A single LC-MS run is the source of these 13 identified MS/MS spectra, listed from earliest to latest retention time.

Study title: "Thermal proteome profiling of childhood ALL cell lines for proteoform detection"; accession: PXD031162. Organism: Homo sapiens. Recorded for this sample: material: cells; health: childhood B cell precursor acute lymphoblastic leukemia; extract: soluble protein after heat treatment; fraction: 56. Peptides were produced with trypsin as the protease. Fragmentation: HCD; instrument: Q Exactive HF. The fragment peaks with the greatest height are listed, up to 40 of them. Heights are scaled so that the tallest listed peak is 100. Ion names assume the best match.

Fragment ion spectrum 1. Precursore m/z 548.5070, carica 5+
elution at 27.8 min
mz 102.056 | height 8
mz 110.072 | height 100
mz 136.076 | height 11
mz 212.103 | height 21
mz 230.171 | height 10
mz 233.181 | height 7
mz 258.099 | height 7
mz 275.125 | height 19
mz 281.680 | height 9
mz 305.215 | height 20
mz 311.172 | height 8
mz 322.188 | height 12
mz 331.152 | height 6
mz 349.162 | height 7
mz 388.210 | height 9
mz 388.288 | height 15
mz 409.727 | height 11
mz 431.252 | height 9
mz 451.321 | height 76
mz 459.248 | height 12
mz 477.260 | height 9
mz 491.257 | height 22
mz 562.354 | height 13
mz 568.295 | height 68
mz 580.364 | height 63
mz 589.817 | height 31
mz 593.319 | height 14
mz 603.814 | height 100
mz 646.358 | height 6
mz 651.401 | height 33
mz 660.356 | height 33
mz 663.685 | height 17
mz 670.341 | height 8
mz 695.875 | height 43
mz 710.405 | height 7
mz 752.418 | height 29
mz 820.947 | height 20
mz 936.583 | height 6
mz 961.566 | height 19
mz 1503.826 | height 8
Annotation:
  451.321 y(1) +K(tmtpro)
  580.364 y(2) +E
  651.401 y(3) +A
  961.566 y(6) +PNV
  710.405 y(10)²⁺
  409.727 b(4)²⁺
  491.257 b(5)²⁺ +Y
  568.295 b(7)²⁺ +PG
  603.814 b(8)²⁺ +A
  660.356 b(9)²⁺ +I
  695.875 b(10)²⁺ +A
  1503.826 b(11) +I
  752.418 b(11)²⁺
  820.947 b(12)²⁺ +H
  593.319 b(13)³⁺ +H
  663.685 b(15)³⁺ +PN
  562.354 y(2)-H2O
  281.680 y(2)-H2O²⁺
  212.103 int PN
  275.125 int HH
  311.172 int PNV
  322.188 int AIH
  349.162 int HPN
  388.210 int IHH
  459.248 int AIHH
  102.056 E immonium
  110.072 H immonium
  136.076 Y immonium
  305.215 tag ion
Candidate: (tmtpro)-RDQNYPGAIAIHHPNVAEK(tmtpro)
Confidence in the match: almost certain, 99%
Mods: a TMTpro tag on the N-terminus and a TMTpro tag on K19

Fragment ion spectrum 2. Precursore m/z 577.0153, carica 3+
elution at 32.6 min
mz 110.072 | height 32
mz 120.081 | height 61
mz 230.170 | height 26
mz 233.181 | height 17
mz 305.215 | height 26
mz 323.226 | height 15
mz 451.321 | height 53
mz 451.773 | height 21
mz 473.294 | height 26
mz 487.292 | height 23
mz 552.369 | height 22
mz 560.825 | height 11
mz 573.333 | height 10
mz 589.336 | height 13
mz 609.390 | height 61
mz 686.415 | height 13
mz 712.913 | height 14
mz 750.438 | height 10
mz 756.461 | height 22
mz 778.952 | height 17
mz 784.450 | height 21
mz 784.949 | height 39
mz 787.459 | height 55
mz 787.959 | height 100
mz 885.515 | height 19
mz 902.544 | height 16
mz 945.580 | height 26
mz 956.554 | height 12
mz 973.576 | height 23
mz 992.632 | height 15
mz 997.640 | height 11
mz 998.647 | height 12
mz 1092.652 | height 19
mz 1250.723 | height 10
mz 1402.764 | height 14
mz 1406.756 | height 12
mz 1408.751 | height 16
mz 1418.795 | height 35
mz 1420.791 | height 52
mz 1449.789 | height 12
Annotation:
  451.321 y(1) +K(tmtpro)
  552.369 y(2) +T
  609.390 y(3) +G
  756.461 y(4) +F
  902.544 b(6)
  451.773 b(6)²⁺
  973.576 b(7) +A
  487.292 b(7)²⁺
  560.825 b(8)²⁺ +F
  589.336 b(9)²⁺ +G
  573.333 b(2)-NH3
  686.415 b(3)-NH3
  885.515 b(6)-NH3
  956.554 b(7)-NH3
  945.580 a(7)
  120.081 F immonium
  305.215 tag ion
Candidate: (tmtpro)-RELAAGAFGTK(tmtpro)
Confidence in the match: almost certain, 99%
Mods: a TMTpro tag on the N-terminus and a TMTpro tag on K11

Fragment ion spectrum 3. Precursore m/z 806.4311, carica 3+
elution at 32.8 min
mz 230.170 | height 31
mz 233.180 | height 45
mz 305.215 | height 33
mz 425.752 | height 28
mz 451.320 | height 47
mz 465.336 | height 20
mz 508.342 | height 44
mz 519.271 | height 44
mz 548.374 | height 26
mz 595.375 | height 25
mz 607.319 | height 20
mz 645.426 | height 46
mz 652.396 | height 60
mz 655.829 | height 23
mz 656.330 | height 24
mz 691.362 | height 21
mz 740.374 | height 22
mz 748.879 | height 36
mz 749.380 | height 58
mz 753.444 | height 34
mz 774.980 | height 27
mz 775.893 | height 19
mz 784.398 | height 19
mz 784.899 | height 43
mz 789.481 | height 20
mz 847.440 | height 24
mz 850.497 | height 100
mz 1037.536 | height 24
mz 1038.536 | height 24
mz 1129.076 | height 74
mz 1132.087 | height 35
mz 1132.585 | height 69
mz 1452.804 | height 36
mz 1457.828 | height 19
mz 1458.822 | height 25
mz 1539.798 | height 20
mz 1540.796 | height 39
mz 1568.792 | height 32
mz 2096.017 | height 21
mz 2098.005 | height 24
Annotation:
  451.320 y(1) +K(tmtpro)
  508.342 y(2) +G
  595.375 y(3) +S
  652.396 y(4) +G
  753.444 y(5) +T
  850.497 y(6) +P
  425.752 y(6)²⁺
  1037.536 b(7)
  519.271 b(7)²⁺
  655.829 b(9)²⁺ +LC(cam)
  748.879 b(11)²⁺ +VS
  784.398 b(12)²⁺ +A
  305.215 tag ion
  656.330 b(9)²⁺+i
  749.380 b(11)²⁺+i
  1038.536 b(7)+i
Candidate: (tmtpro)-GGYRPSDLC(cam)VSAPTGSGK(tmtpro)
Confidence in the match: almost certain, 99%
Mods: a TMTpro tag on the N-terminus, carbamidomethylation on C9 and a TMTpro tag on K18

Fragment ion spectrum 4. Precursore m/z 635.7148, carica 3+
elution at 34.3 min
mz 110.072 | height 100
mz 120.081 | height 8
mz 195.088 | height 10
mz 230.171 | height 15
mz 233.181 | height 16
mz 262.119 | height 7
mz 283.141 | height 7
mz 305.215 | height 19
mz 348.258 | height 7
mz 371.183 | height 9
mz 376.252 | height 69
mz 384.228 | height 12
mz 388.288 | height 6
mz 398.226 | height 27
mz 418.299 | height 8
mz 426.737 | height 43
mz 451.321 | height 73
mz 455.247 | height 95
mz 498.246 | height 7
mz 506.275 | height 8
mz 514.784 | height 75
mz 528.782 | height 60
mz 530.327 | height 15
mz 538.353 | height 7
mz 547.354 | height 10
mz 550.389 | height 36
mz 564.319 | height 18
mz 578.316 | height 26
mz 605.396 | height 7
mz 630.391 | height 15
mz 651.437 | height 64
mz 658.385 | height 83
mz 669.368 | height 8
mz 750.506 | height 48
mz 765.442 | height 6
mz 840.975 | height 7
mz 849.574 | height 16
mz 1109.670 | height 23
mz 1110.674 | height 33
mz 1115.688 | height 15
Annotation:
  451.321 y(1) +K(tmtpro)
  550.389 y(2) +V
  651.437 y(3) +T
  750.506 y(4) +V
  849.574 y(5) +V
  765.442 y(12)²⁺
  376.252 b(1) +(tmtpro)-A
  530.327 b(3) +PG
  658.385 b(4) +Q
  398.226 b(5)²⁺ +H
  426.737 b(6)²⁺ +G
  455.247 b(7)²⁺ +G
  528.782 b(8)²⁺ +F
  578.316 b(9)²⁺ +V
  669.368 b(11)-H2O²⁺
  348.258 a(1)
  630.391 a(4)
  195.088 int HG
  262.119 int GGF
  283.141 int PGQ
  110.072 H immonium
  120.081 F immonium
  305.215 tag ion
Candidate: (tmtpro)-APGQHGGFVVTVK(tmtpro)
Confidence in the match: almost certain, 99%
Mods: a TMTpro tag on the N-terminus and a TMTpro tag on K13

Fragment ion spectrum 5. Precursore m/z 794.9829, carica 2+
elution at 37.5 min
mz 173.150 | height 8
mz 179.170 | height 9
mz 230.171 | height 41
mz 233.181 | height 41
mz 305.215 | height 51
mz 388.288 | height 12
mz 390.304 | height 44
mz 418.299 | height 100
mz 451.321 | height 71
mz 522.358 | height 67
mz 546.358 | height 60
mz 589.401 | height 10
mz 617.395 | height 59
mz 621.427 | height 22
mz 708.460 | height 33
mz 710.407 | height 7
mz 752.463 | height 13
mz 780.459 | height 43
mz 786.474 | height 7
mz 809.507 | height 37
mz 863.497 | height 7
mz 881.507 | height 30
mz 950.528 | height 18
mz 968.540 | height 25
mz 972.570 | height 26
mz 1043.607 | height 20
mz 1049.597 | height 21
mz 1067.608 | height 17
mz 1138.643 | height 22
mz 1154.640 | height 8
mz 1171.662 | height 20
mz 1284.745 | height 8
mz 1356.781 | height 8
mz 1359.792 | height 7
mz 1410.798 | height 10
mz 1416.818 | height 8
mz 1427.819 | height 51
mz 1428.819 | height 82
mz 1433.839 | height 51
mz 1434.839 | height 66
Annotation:
  451.321 y(1) +K(tmtpro)
  522.358 y(2) +A
  621.427 y(3) +V
  708.460 y(4) +S
  809.507 y(5) +T
  972.570 y(6) +Y
  1043.607 y(7) +A
  1171.662 y(8) +Q
  418.299 b(1) +(tmtpro)-L
  546.358 b(2) +Q
  617.395 b(3) +A
  780.459 b(4) +Y
  881.507 b(5) +T
  968.540 b(6) +S
  1067.608 b(7) +V
  1138.643 b(8) +A
  1154.640 y(8)-NH3
  863.497 b(5)-H2O
  950.528 b(6)-H2O
  1049.597 b(7)-H2O
  390.304 a(1)
  589.401 a(3)
  752.463 a(4)
  786.474 prec-NH3²⁺
  305.215 tag ion
Candidate: (tmtpro)-LQAYTSVAK(tmtpro)
Confidence in the match: almost certain, 99%
Mods: a TMTpro tag on the N-terminus and a TMTpro tag on K9

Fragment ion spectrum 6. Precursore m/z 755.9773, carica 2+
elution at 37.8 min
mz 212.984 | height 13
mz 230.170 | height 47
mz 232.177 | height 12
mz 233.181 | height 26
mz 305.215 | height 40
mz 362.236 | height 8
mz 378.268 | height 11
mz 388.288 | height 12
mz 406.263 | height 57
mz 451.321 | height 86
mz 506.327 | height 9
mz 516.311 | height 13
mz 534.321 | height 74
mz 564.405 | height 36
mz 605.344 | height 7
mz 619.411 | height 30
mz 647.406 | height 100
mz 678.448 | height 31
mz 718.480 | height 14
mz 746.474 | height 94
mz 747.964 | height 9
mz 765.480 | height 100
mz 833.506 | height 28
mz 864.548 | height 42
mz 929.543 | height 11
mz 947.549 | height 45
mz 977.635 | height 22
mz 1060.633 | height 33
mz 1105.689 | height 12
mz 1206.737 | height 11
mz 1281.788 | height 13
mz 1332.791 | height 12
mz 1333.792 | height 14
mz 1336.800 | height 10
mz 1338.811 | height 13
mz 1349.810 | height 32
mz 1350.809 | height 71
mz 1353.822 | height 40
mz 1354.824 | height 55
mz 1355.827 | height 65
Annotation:
  451.321 y(1) +K(tmtpro)
  564.405 y(2) +L
  678.448 y(3) +N
  765.480 y(4) +S
  864.548 y(5) +V
  977.635 y(6) +L
  1105.689 y(7) +Q
  406.263 b(1) +(tmtpro)-T
  534.321 b(2) +Q
  647.406 b(3) +L
  746.474 b(4) +V
  833.506 b(5) +S
  947.549 b(6) +N
  1060.633 b(7) +L
  516.311 b(2)-H2O
  929.543 b(6)-H2O
  378.268 a(1)
  506.327 a(2)
  619.411 a(3)
  718.480 a(4)
  305.215 tag ion
Candidate: (tmtpro)-TQLVSNLK(tmtpro)
Confidence in the match: almost certain, 99%
Mods: a TMTpro tag on the N-terminus and a TMTpro tag on K8

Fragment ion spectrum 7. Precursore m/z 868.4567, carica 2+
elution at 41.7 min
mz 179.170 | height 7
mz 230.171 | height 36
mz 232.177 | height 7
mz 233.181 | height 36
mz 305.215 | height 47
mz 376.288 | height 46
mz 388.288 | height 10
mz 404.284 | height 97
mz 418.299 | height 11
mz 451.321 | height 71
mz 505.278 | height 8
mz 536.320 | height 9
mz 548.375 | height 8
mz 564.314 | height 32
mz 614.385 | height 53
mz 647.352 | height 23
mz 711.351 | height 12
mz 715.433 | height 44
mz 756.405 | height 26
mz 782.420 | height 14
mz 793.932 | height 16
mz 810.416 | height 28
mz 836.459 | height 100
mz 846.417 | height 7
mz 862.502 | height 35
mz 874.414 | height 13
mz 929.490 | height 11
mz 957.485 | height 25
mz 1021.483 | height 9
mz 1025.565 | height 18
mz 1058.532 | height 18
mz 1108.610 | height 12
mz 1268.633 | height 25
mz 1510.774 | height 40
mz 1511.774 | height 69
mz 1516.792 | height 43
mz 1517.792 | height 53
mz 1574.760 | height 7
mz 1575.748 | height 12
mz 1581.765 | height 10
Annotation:
  451.321 y(1) +K(tmtpro)
  614.385 y(2) +Y
  715.433 y(3) +T
  862.502 y(4) +F
  1025.565 y(5) +Y
  404.284 b(1) +(tmtpro)-V
  564.314 b(2) +C(cam)
  711.351 b(3) +M(ox)
  874.414 b(4) +Y
  1021.483 b(5) +F
  1268.633 y(7)-CH4SO
  647.352 b(3)-CH4SO
  810.416 b(4)-CH4SO
  957.485 b(5)-CH4SO
  1058.532 b(6)-CH4SO
  376.288 a(1)
  536.320 a(2)
  846.417 a(4)
  836.459 prec-CH4SO²⁺
  305.215 tag ion
Candidate: (tmtpro)-VC(cam)M(ox)YFTYK(tmtpro)
Confidence in the match: almost certain, 99%
Mods: a TMTpro tag on the N-terminus, carbamidomethylation on C2, oxidation on M3 and a TMTpro tag on K8

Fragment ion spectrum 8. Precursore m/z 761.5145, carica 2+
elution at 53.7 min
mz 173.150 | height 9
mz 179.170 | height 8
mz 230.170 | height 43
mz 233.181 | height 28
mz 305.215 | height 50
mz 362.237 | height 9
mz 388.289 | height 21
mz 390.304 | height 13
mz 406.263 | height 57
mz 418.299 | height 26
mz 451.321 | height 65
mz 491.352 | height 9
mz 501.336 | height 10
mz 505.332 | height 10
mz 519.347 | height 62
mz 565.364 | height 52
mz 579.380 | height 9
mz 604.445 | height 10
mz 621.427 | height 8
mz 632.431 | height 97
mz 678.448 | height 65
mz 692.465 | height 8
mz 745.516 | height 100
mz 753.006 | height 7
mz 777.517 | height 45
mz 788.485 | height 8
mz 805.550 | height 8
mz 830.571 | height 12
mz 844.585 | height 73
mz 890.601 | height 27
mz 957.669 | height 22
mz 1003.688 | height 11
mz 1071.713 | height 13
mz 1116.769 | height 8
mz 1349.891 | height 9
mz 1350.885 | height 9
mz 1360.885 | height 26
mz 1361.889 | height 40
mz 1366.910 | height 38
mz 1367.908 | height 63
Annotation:
  451.321 y(1) +K(tmtpro)
  565.364 y(2) +N
  678.448 y(3) +L
  777.517 y(4) +V
  890.601 y(5) +L
  1003.688 y(6) +L
  1116.769 y(7) +L
  406.263 b(1) +(tmtpro)-T
  519.347 b(2) +L
  632.431 b(3) +L
  745.516 b(4) +L
  844.585 b(5) +V
  957.669 b(6) +L
  1071.713 b(7) +N
  501.336 b(2)-H2O
  491.352 a(2)
  753.006 prec-NH3²⁺
  305.215 tag ion
Candidate: (tmtpro)-TLLLVLNK(tmtpro)
Confidence in the match: almost certain, 99%
Mods: a TMTpro tag on the N-terminus and a TMTpro tag on K8

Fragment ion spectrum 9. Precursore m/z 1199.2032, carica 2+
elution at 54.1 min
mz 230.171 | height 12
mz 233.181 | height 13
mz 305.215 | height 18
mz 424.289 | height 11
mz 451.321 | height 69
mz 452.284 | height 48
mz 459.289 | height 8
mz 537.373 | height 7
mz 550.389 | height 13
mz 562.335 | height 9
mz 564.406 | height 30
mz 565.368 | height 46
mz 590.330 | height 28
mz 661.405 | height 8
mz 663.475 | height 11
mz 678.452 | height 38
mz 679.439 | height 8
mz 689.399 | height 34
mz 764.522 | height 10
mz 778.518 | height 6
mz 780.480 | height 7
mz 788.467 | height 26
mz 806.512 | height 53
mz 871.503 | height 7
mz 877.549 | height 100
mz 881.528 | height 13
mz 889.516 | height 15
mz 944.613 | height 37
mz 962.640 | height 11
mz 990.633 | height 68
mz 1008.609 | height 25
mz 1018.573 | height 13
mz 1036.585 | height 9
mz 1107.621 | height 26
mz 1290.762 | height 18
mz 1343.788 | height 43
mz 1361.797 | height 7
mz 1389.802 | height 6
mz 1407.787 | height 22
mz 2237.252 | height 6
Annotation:
  451.321 y(1) +K(tmtpro)
  564.406 y(2) +L
  663.475 y(3) +V
  764.522 y(4) +T
  1008.609 y(6) +PM(ox)
  1407.787 y(10)
  452.284 b(1) +(tmtpro)-F
  565.368 b(2) +I
  678.452 b(3) +L
  806.512 b(4) +Q
  877.549 b(5) +A
  990.633 b(6) +I
  1389.802 b(10)
  944.613 y(6)-CH4SO
  1343.788 y(10)-CH4SO
  424.289 a(1)
  537.373 a(2)
  778.518 a(4)
  962.640 a(6)
  305.215 tag ion
Candidate: (tmtpro)-FILQAIPSSQPM(ox)TVLK(tmtpro)
Confidence in the match: highly likely, 90%
Mods: a TMTpro tag on the N-terminus, oxidation on M12 and a TMTpro tag on K16
Probable second peptide in the scan: (tmtpro)-PGMVVTFAPVNVTTEVK(tmtpro) (2+), giving b(2) 459.289, y(2) 550.389, b(3) 590.330, b(4) 689.399, y(4) 780.480, b(5) 788.467, y(5) 881.528, b(6) 889.516, b(7) 1036.585, b(8) 1107.621, y(9) 1290.762, y(10) 1361.797

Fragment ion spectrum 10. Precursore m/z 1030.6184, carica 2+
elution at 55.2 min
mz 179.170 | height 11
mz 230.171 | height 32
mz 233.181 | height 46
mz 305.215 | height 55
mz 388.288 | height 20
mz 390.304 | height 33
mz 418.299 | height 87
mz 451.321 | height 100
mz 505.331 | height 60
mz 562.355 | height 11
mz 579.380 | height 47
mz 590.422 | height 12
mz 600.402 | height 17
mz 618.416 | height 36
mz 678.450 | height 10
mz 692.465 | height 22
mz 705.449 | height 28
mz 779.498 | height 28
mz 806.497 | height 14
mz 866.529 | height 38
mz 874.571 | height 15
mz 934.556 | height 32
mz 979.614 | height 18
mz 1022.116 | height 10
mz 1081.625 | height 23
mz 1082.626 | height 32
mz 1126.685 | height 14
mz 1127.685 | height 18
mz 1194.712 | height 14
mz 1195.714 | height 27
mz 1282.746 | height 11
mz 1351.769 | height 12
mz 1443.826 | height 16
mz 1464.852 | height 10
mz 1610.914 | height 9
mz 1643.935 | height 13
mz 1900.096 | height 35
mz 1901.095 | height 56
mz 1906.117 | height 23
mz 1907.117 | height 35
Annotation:
  451.321 y(1) +K(tmtpro)
  579.380 y(2) +Q
  692.465 y(3) +L
  779.498 y(4) +S
  866.529 y(5) +S
  979.614 y(6) +L
  1126.685 y(7) +F
  418.299 b(1) +(tmtpro)-L
  505.331 b(2) +S
  618.416 b(3) +I
  705.449 b(4) +S
  806.497 b(5) +T
  934.556 b(6) +Q
  1081.625 b(7) +F
  1194.712 b(8) +L
  562.355 y(2)-NH3
  600.402 b(3)-H2O
  390.304 a(1)
  590.422 a(3)
  1022.116 prec-NH3²⁺
  305.215 tag ion
  1127.685 y(7)+i
Candidate: (tmtpro)-LSISTQFLSSLQK(tmtpro)
Confidence in the match: almost certain, 99%
Mods: a TMTpro tag on the N-terminus and a TMTpro tag on K13

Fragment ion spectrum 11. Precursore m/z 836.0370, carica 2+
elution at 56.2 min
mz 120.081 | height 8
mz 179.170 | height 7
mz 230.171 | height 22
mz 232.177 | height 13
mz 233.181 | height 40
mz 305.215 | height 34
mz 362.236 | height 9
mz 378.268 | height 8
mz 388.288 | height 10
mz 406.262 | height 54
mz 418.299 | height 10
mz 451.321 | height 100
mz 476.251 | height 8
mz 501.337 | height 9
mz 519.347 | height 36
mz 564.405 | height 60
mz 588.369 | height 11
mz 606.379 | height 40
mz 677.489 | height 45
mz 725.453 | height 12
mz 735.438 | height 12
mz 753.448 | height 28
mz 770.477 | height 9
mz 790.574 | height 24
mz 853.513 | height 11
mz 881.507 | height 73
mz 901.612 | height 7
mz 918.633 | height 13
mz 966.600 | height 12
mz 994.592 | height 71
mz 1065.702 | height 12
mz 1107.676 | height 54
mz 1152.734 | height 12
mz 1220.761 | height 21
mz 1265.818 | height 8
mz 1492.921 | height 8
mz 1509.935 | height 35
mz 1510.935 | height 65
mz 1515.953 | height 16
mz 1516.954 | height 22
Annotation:
  451.321 y(1) +K(tmtpro)
  564.405 y(2) +L
  677.489 y(3) +L
  790.574 y(4) +L
  918.633 y(5) +Q
  1065.702 y(6) +F
  1152.734 y(7) +S
  1265.818 y(8) +L
  406.262 b(1) +(tmtpro)-T
  519.347 b(2) +L
  606.379 b(3) +S
  753.448 b(4) +F
  881.507 b(5) +Q
  994.592 b(6) +L
  1107.676 b(7) +L
  1220.761 b(8) +L
  901.612 y(5)-NH3
  501.337 b(2)-H2O
  588.369 b(3)-H2O
  735.438 b(4)-H2O
  378.268 a(1)
  725.453 a(4)
  853.513 a(5)
  966.600 a(6)
  476.251 int LSFQ
  120.081 F immonium
  305.215 tag ion
Candidate: (tmtpro)-TLSFQLLLK(tmtpro)
Confidence in the match: almost certain, 99%
Mods: a TMTpro tag on the N-terminus and a TMTpro tag on K9

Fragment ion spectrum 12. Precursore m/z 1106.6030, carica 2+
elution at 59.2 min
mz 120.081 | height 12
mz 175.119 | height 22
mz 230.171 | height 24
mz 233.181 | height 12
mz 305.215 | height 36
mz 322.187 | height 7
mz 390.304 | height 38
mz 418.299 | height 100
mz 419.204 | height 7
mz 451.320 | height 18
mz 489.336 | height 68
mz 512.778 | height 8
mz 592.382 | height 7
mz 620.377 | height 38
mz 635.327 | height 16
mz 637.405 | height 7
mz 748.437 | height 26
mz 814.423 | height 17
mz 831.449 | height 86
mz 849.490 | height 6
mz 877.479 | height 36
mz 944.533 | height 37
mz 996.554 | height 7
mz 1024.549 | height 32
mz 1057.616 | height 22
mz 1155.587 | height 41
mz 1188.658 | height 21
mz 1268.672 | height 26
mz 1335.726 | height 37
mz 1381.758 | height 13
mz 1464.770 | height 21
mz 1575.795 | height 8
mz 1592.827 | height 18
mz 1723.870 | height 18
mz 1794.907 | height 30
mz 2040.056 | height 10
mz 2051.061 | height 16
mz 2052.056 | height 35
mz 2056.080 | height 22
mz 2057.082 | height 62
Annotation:
  175.119 y(1) +R
  322.187 y(2) +F
  635.327 y(6)
  831.449 y(8) +PV
  944.533 y(9) +L
  1057.616 y(10) +I
  1188.658 y(11) +M
  1335.726 y(12) +F
  1464.770 y(13) +E
  1592.827 y(14) +Q
  1723.870 y(15) +M
  1794.907 y(16) +A
  418.299 b(1) +(tmtpro)-L
  489.336 b(2) +A
  620.377 b(3) +M
  748.437 b(4) +Q
  877.479 b(5) +E
  1024.549 b(6) +F
  1155.587 b(7) +M
  1268.672 b(8) +I
  1381.758 b(9) +L
  419.204 y(3)-NH3
  814.423 y(8)-NH3
  1575.795 y(14)-NH3
  390.304 a(1)
  592.382 a(3)
  849.490 a(5)
  996.554 a(6)
  120.081 F immonium
  305.215 tag ion
Candidate: (tmtpro)-LAMQEFMILPVGAANFR
Confidence in the match: almost certain, 99%
Mods: a TMTpro tag on the N-terminus

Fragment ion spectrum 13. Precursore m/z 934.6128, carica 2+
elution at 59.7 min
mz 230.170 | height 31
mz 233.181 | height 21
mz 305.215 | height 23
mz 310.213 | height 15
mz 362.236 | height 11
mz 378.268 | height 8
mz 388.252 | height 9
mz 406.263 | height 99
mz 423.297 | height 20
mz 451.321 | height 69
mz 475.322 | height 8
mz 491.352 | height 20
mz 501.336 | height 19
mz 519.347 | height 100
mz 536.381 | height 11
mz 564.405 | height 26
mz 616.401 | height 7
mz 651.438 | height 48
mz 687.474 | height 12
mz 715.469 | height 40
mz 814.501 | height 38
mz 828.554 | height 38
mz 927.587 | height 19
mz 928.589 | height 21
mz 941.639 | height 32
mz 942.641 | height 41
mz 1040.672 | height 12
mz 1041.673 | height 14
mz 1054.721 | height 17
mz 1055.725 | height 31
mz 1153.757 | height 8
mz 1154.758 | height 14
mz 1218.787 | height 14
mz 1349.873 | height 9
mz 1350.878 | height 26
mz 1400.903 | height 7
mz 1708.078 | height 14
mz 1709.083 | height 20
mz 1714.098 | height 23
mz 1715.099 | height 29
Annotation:
  451.321 y(1) +K(tmtpro)
  564.405 y(2) +I
  651.438 y(3) +S
  814.501 y(4) +Y
  927.587 y(5) +L
  1040.672 y(6) +L
  1153.757 y(7) +L
  1349.873 y(9) +PV
  406.263 b(1) +(tmtpro)-T
  519.347 b(2) +L
  616.401 b(3) +P
  715.469 b(4) +V
  828.554 b(5) +L
  941.639 b(6) +L
  1054.721 b(7) +L
  501.336 b(2)-H2O
  378.268 a(1)
  491.352 a(2)
  687.474 a(4)
  310.213 int LPV
  423.297 int LPVL
  536.381 int PVLLL
  305.215 tag ion
  928.589 y(5)+i
  1041.673 y(6)+i
Candidate: (tmtpro)-TLPVLLLYSIK(tmtpro)
Confidence in the match: almost certain, 99%
Mods: a TMTpro tag on the N-terminus and a TMTpro tag on K11